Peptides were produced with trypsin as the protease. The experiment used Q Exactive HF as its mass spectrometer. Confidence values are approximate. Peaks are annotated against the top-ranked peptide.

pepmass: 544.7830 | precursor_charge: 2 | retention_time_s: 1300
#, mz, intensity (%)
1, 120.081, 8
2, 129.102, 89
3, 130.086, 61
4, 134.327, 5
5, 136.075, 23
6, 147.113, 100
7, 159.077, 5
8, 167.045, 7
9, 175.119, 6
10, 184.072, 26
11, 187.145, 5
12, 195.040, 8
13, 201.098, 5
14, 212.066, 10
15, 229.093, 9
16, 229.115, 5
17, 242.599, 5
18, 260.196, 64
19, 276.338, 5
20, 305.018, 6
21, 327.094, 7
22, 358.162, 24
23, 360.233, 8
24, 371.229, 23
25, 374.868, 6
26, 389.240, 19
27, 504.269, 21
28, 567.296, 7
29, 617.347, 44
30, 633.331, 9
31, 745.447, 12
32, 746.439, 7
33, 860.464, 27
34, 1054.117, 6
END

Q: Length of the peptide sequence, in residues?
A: A total of 9 residues.

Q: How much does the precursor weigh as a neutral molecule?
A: The value is 1087.551 Da, the product of (m/z − 1.00728) and 2.

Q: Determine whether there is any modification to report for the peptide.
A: No.

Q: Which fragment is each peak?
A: 147.113 y1 +K, 260.196 y2 +L, 389.240 y3 +E, 504.269 y4 +D, 617.347 y5 +L, 745.447 y6 +K, 860.464 y7 +D, 229.093 b2 +NN, 129.102 y1-H2O, 130.086 y1-NH3, 371.229 y3-H2O, 212.066 b2-NH3, 327.094 b3-NH3, 567.296 b5-H2O, 201.098 a2, 358.162 int. LDE

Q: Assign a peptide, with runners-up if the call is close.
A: NNDKLDELK - high, 99%

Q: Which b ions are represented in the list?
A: b2.

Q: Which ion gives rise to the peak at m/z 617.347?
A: The ion y5 accounts for m/z 617.347: the last 5 residues (LDELK), charge 1+.